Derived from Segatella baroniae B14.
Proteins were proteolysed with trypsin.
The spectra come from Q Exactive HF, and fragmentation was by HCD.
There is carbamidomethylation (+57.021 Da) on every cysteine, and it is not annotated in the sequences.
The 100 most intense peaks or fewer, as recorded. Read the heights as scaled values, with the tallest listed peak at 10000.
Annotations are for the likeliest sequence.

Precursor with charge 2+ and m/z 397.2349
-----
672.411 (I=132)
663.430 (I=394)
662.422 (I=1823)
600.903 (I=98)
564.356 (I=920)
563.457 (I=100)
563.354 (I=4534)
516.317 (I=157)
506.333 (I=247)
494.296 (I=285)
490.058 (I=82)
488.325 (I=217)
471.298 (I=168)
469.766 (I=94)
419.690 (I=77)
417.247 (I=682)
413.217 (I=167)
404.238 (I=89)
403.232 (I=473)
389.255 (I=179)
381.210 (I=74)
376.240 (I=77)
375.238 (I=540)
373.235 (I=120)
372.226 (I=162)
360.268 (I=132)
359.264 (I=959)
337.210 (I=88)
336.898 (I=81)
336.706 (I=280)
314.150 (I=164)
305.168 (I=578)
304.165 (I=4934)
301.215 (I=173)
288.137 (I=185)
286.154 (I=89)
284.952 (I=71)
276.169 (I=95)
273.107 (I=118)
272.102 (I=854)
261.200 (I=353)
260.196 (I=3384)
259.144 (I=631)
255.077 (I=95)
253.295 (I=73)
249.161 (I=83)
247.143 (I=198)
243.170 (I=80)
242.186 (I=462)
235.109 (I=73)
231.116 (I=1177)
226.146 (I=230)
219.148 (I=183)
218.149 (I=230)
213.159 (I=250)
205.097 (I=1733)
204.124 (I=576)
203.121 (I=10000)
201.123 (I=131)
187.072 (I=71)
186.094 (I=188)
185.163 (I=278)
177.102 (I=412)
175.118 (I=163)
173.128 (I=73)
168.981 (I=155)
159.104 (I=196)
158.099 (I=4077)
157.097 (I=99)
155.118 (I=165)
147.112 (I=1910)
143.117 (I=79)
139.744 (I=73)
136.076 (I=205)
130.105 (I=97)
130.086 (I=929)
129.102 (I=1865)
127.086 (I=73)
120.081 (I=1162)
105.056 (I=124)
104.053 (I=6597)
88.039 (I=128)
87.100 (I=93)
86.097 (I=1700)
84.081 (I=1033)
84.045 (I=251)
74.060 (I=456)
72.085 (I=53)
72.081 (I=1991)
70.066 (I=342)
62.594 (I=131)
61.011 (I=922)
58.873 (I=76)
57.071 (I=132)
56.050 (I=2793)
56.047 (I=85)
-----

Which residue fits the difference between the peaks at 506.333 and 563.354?
The step is 57.021; glycine (G) has residue mass 57.021 and matches it.

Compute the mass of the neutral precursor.
792.455 Da, which is the difference m/z − 1.00728 multiplied by 2.

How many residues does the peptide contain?
Length: 7 residues.

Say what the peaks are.
203.121: a2+; 104.053: immonium M; 304.165: internal VGF; 563.354: y5+; 260.196: y2+; 72.081: immonium V; 147.112: y1+; 129.102: y1-H2O+; 662.422: y6+; 205.097: internal GF; 86.097: immonium L/I; 231.116: b2+; 120.081: immonium F; 84.081: immonium K-NH3; 359.264: y3+; 130.086: y1-NH3+; 564.356: y5+ isotope; 417.247: internal GFVL; 305.168: internal VGF isotope; 204.124: a2+ isotope; 403.232: internal VGFV; 242.186: y2-H2O+; 177.102: internal GF-CO; 663.430: y6+ isotope; 261.200: y2+ isotope; 185.163: internal VL-CO; 213.159: internal VL; 506.333: y4+; 488.325: y4-H2O+; 247.143: internal FV; 288.137: b3+; 219.148: internal FV-CO; 360.268: y3+ isotope; 105.056: immonium M isotope; 157.097: internal VG; 130.105: y1-H2O+ isotope; 87.100: immonium L/I isotope; 404.238: internal VGFV isotope; 243.170: y2-NH3+

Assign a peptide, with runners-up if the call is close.
  MVGFVLK - very high, 99%

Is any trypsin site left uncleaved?
None present.

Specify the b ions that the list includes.
b2 and b3.